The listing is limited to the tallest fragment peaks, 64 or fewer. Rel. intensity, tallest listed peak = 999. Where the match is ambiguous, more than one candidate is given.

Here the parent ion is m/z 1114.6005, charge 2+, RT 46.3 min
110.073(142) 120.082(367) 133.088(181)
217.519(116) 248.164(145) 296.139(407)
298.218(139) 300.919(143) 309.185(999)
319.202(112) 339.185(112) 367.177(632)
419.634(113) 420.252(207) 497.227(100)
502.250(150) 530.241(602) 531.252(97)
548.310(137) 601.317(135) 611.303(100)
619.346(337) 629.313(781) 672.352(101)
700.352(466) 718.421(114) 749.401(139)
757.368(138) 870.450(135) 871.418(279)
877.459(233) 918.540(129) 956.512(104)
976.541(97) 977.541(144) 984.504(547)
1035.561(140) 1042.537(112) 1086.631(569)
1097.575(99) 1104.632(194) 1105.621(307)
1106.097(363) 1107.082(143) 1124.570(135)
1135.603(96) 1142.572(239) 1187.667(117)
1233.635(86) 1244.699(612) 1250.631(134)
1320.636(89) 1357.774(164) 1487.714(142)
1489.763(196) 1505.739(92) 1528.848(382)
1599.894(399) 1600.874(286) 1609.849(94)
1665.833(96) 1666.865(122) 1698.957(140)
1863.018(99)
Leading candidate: TGHAYVAGNIGTPASLVAQTATK
Match probability: 99%
Other contenders: none found
PTMs: none | Molecular formula: C97H158N28O32 | Bond coverage: 18 of 22 | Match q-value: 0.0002 | Protein match: UDP-N-acetylmuramoylalanine--D-glutamate ligase (murD, A0A7Z8CWW4) | Residues: 140-162 | Organism: Carnobacterium divergens
What each peak is:
* 248.164 = y2
* 319.202 = y3
* 420.252 = y4
* 548.310 = y5
* 619.346 = y6
* 718.421 = y7
* 918.540 = y9
* 1086.631 = y11
* 1187.667 = y12
* 1244.699 = y13
* 1357.774 = y14
* 1528.848 = y16
* 1599.894 = y17
* 1698.957 = y18
* 1035.561 = y21++
* 296.139 = b3
* 367.177 = b4
* 530.241 = b5
* 629.313 = b6
* 700.352 = b7
* 757.368 = b8
* 871.418 = b9
* 984.504 = b10
* 1142.572 = b12
* 1609.849 = b17
* 611.303 = b6-H2O
* 1124.570 = b12-H2O
* 502.250 = a5
* 601.317 = a6
* 672.352 = a7
* 956.512 = a10
* 1106.097 = parent-NH3++
* 110.073 = immonium H

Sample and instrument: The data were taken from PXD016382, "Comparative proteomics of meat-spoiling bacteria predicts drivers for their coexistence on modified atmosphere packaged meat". Recorded for this sample: material: bacterial cells; medium: meat simulation medium; time: exponential growth phase. Digested with trypsin. The mass spectrometer used was Q Exactive HF-X, with HCD as the fragmentation method.